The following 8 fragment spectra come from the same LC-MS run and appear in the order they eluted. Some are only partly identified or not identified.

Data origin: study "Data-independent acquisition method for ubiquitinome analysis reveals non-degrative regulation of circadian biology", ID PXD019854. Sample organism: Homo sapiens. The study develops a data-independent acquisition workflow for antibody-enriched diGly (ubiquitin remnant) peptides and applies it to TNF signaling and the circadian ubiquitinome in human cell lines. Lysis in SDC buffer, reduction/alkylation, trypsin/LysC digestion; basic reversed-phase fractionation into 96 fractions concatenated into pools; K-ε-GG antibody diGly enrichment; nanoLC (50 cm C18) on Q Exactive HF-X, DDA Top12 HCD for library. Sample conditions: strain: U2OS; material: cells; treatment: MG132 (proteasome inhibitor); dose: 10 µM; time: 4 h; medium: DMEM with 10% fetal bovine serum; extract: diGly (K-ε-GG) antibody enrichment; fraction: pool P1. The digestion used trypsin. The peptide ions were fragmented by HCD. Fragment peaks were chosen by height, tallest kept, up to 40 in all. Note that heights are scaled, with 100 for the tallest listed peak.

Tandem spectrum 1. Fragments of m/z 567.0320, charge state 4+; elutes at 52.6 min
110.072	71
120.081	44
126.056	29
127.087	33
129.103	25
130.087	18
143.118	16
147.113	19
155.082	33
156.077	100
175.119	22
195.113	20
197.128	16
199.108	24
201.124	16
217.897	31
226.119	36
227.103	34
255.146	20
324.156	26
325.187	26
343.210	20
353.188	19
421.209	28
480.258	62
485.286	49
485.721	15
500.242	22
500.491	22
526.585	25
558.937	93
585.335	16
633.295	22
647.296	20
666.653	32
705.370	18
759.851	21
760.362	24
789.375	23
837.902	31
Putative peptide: LGPPPEPPGGLC[+57.0215]HGH[+57.0215]PQPQVH
Conf.: long shot
Not ruled out: LGPPPEPPGGLC[+57.0215]H[+57.0215]GHPQPQVH [long shot]
Assignments for the leading candidate: 110.07: Imm-H | 127.09: int. GP-CO | 143.12: a2 | 155.08: int. GP | 156.08: y1 | 195.11: int. PP | 199.11: int. PE-CO | 226.12: int. PQ | 227.10: int. PE | 255.15: y2 | 324.16: int. PPE | 325.19: int. PQV | 353.19: y6^2 | 421.21: int. PPPE | 480.26: y4 | 500.24: y18^4 | 500.49: y18^4 13C | 526.59: y14^3 | 558.94: y15^3 | 666.65: y18^3 | 705.37: y6 | 789.38: y14^2 | 837.90: y15^2

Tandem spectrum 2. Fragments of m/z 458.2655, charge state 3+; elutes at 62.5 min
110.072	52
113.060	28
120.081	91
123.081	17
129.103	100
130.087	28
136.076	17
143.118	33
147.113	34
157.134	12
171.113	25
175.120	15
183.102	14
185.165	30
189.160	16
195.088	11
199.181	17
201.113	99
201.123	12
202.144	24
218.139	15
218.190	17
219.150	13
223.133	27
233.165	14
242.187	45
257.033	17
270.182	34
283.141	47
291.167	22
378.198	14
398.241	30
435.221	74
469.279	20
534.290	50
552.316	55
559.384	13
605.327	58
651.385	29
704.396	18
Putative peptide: [+57.0215]-VLQATVVAVGSGSK
Conf.: likely
Assignments: 129.10: a1 | 130.09: y1-NH3 | 143.12: int. VA-CO | 147.11: y1 | 171.11: int. VA | 201.12: int. TV | 242.19: a2 | 270.18: b2 | 291.17: y3 | 378.20: y4 | 398.24: b3 | 435.22: y5 | 469.28: b4 | 534.29: y6 | 605.33: y7 | 651.39: b6-H2O | 704.40: y8

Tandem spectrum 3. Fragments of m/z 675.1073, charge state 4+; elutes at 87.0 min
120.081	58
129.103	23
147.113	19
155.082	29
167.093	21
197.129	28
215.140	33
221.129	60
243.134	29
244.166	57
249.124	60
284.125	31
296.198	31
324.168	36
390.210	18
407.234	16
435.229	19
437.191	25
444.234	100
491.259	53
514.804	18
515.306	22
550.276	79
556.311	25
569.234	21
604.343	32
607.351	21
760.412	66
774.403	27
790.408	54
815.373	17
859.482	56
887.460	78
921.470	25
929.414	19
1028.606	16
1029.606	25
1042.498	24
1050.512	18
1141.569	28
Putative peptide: SNTHEFVNLVK[+114.0429]ELALPGELTQSR picked at isotope +1
Conf.: very likely
Calculated monoisotopic mass: 2695.3929 Da
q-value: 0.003
Stretches of unproven order: S1-E5, F6-V7, K11-L15, G17-E18, Q21-R23
Assignments: 120.08: Imm-F | 284.13: int. PGE | 390.21: y3 | 435.23: y8-H2O^2 | 444.23: y8^2 | 491.26: y4 | 556.31: int. K[+114.0429]ELA | 569.23: b5 | 604.34: y5 | 790.41: y7 | 815.37: b7 | 887.46: y8 | 929.41: b8 | 1042.50: b9 | 1141.57: b10

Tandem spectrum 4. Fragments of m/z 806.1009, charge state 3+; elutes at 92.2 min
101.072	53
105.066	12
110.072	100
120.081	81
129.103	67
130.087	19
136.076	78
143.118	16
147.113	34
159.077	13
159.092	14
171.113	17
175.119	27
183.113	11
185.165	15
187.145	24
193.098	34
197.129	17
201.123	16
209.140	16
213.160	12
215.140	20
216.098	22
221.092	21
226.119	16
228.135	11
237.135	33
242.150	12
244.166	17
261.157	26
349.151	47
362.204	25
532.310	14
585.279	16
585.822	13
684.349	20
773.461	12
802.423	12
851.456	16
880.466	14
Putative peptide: GYQVHVLTFTVHM[+15.9949]LLQGLTNK picked at isotope +1
Conf.: near certain
Calculated monoisotopic mass: 2414.2780 Da
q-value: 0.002
Stretches of unproven order: G1-Y2, V4-H5, L7-V11, H12-L14, L15-Q16, G17-L18
Assignments: 101.07: Imm-Q | 110.07: Imm-H | 120.08: Imm-F | 129.10: y1-H2O | 130.09: y1-NH3 | 136.08: Imm-Y | 143.12: int. GL-CO | 147.11: y1 | 171.11: int. GL | 183.11: int. TV-H2O | 185.17: int. VL-CO | 187.15: int. LT-CO | 193.10: a2 | 197.13: int. LT-H2O | 201.12: int. TV | 209.14: int. VH-CO | 213.16: int. VL | 215.14: int. LT | 216.10: int. TN | 221.09: b2 | 228.14: int. QV | 237.14: int. VH | 242.15: int. LQ | 261.16: y2 | 349.15: b3 | 362.20: y3 | 532.31: y5 | 585.28: b5 | 585.82: y10^2 | 684.35: b6 | 773.46: y7 | 880.47: b8-H2O

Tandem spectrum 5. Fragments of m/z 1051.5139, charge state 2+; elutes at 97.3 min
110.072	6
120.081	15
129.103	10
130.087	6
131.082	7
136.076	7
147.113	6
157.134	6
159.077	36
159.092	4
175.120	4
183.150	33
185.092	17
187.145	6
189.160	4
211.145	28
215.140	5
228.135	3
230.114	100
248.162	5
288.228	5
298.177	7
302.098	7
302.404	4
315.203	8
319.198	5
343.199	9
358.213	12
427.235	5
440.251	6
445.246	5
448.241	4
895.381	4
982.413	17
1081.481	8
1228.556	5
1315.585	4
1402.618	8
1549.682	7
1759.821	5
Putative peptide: SAALPIFSSFVSNW[+31.9898]DEATK
Conf.: very likely
Calculated monoisotopic mass: 2101.0004 Da
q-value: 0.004
Stretches of unproven order: S1-A2, N13-D15
Assignments: 120.08: Imm-F | 129.10: y1-H2O | 130.09: y1-NH3 | 131.08: a2 | 147.11: y1 | 159.08: b2 | 159.09: Imm-W | 183.15: int. LP-CO | 211.15: int. LP | 230.11: b3 | 248.16: y2 | 315.20: a4 | 319.20: y3 | 343.20: b4 | 358.21: int. PIF | 440.25: b5 | 445.25: int. PIFS | 448.24: y4 | 895.38: y7 | 982.41: y8 | 1081.48: y9 | 1228.56: y10 | 1315.59: y11 | 1402.62: y12 | 1549.68: y13 | 1759.82: y15

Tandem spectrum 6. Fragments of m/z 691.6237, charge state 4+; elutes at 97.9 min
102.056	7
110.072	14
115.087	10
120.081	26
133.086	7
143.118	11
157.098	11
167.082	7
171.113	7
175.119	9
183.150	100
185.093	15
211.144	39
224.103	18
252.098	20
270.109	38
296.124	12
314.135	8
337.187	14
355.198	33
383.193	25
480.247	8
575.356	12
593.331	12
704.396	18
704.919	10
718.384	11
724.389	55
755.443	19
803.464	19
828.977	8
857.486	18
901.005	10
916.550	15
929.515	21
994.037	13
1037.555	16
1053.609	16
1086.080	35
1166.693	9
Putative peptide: N[+0.9840]GPLPIPSEGSGFTK[+114.0429]LHLVESLLSR
Conf.: very likely
Calculated monoisotopic mass: 2762.4603 Da
Stretches of unproven order: N1-P3, S21-S24
Assignments: 102.06: Imm-E | 110.07: Imm-H | 120.08: Imm-F | 157.10: int. PS-CO | 167.08: int. PS-H2O | 175.12: y1 | 183.15: int. PL-CO | 185.09: int. PS | 211.14: int. PL | 252.10: b3-H2O | 270.11: b3 | 296.12: int. PSE-H2O | 314.14: int. PSE | 355.20: a4 | 383.19: b4 | 480.25: b5 | 575.36: y5 | 593.33: b6 | 704.40: y6 | 704.92: y11^2 | 724.39: y19^3 | 755.44: y12^2 | 803.46: y7 | 828.98: y13^2 | 857.49: y14^2 | 901.01: y15^2 | 916.55: y8 | 929.52: y16^2 | 994.04: y17^2 | 1037.56: y18^2 | 1053.61: y9 | 1086.08: y19^2 | 1166.69: y10

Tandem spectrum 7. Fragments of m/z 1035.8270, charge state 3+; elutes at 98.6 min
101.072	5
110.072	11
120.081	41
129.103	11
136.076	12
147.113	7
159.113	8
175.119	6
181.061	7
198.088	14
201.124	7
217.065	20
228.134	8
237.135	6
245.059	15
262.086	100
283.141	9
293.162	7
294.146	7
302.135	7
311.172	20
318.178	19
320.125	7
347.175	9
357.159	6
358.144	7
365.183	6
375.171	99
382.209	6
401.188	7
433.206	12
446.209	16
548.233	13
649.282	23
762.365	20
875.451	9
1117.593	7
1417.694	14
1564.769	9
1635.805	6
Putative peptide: M[+15.9949]NLASSFVN[+0.9840]GFVNAAFGQDK[+114.0429]LLTDDGNK picked at isotope +1
Conf.: likely
Not ruled out: M[+15.9949]NLASSFVNGFVN[+0.9840]AAFGQDK[+114.0429]LLTDDGNK picked at isotope +1 [long shot]
Assignments for the leading candidate: 101.07: Imm-Q | 120.08: Imm-F | 129.10: y1-H2O | 147.11: y1 | 198.09: b2-CH4SO | 228.13: int. NL | 245.06: b2-NH3 | 262.09: b2 | 311.17: b3-CH4SO | 318.18: y3 | 320.13: int. N[+0.9840]GF | 347.18: a3 | 357.16: b3-H2O | 358.14: b3-NH3 | 375.17: b3 | 382.21: b4-CH4SO | 433.21: y4 | 446.21: b4 | 548.23: y5 | 649.28: y6 | 762.37: y7 | 875.45: y8 | 1117.59: y9 | 1417.69: y12 | 1564.77: y13 | 1635.81: y14

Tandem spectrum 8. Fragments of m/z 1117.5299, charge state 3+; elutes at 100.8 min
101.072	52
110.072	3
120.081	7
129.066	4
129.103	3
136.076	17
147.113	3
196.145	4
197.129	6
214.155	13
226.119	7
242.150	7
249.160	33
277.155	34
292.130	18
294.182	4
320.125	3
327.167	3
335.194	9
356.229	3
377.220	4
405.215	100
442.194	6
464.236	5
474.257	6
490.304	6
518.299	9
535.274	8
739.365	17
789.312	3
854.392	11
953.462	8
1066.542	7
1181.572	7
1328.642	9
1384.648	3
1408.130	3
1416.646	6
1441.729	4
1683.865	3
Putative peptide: LYQIPQTDM[+15.9949]AEC[+57.0215]AEK[+114.0429]LFDLVDGFAESTK picked at isotope +1
Conf.: near certain
Calculated monoisotopic mass: 3348.5530 Da
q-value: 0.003
Stretches of unproven order: L1-Y2, P5-E14, G22-F23, S26-T27
Assignments: 101.07: Imm-Q | 120.08: Imm-F | 129.10: y1-H2O | 136.08: Imm-Y | 147.11: y1 | 214.16: int. QI-CO | 226.12: int. PQ | 242.15: int. QI | 249.16: a2 | 277.16: b2 | 292.13: int. YQ | 320.13: int. DGF | 327.17: int. PQT | 335.19: y3 | 356.23: int. K[+114.0429]L | 377.22: a3 | 405.22: b3 | 442.19: int. PQTD | 464.24: y4 | 490.30: a4 | 518.30: b4 | 535.27: y5 | 739.37: y7 | 854.39: y8 | 953.46: y9 | 1066.54: y10 | 1181.57: y11 | 1328.64: y12 | 1384.65: y24-CH4SO^2 | 1416.65: y24^2 | 1441.73: y13 | 1683.87: y14